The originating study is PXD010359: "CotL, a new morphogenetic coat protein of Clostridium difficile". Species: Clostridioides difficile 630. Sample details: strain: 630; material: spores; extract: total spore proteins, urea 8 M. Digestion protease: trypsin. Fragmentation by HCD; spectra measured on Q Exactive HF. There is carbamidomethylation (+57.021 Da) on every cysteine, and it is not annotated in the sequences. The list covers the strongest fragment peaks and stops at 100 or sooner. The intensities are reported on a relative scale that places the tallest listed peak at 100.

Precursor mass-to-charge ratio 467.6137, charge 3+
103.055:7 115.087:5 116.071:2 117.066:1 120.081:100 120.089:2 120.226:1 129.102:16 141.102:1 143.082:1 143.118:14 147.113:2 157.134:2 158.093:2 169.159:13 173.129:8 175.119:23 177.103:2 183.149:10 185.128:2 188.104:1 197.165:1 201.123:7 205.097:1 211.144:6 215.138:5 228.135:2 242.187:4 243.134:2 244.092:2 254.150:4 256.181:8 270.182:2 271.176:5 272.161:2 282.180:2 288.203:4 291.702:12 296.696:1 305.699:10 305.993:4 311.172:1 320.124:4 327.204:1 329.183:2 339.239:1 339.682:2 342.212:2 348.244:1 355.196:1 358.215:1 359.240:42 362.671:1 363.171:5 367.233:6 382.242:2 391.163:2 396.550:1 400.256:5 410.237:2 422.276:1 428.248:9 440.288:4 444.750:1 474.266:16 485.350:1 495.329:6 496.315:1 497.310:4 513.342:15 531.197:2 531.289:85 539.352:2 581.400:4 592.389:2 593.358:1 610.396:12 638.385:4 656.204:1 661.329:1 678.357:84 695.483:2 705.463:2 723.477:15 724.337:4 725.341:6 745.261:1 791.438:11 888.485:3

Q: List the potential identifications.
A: {"IKTVAPLFGDAIR": 0.95}

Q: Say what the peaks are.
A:
mz,ion
120.081,F immonium
531.289,y5
678.357,y6
359.240,y3
175.119,y1
474.266,y4
513.342,b5
723.477,b7
610.396,b6
791.438,y7
183.149,int(PL-CO)
305.699,b6^2
173.129,int(TV-CO)
201.123,int(TV)
211.144,int(PL)
495.329,b5-H2O
271.176,y2-NH3
400.256,int(KTVA)
288.203,y2
254.150,int(TVA-H2O)
320.124,int(FGD)
242.187,b2
272.161,int(TVA)
157.134,int(AI-CO)
695.483,a7
339.682,y6^2
705.463,b7-H2O
177.103,int(FG-CO)
342.212,y3-NH3
244.092,int(GDA)
158.093,y1-NH3
185.128,int(AI)
282.180,int(APL)
391.163,int(FGDA)
661.329,y6-NH3
296.696,b6-H2O^2
358.215,int(PLF)
444.750,y8^2
205.097,int(FG)
496.315,b5-NH3

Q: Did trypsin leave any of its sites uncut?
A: Yes, 1; the enzyme did not cut after K2.

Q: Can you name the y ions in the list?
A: y1, y2, y3, y4, y5, y6, y7 and y8.